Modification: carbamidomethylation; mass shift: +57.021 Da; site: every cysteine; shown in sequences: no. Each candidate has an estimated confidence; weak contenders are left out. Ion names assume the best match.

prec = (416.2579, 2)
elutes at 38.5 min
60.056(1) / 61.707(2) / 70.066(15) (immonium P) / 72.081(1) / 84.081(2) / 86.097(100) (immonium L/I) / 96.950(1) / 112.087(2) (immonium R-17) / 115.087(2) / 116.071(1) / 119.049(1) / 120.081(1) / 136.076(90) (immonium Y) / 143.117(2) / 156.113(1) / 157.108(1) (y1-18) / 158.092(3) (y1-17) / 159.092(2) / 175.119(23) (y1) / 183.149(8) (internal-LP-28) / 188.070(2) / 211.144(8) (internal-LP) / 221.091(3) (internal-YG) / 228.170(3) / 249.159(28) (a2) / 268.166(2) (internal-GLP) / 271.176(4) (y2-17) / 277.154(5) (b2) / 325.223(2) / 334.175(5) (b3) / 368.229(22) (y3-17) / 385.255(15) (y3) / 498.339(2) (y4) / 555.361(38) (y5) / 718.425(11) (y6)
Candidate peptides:
* LYGLPLR: 85%
* LYGLPIR: 15%
Mass alone cannot separate the I and L versions.
PTMs: none
Calculated monoisotopic mass: 830.5014 Da
Precursor error: -0.2 ppm
Share of listed intensity explained: 94%
Backbone bonds with an ion: 5 of 6
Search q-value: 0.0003

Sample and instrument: Digestion enzyme: trypsin. Which fragmentation method? HCD.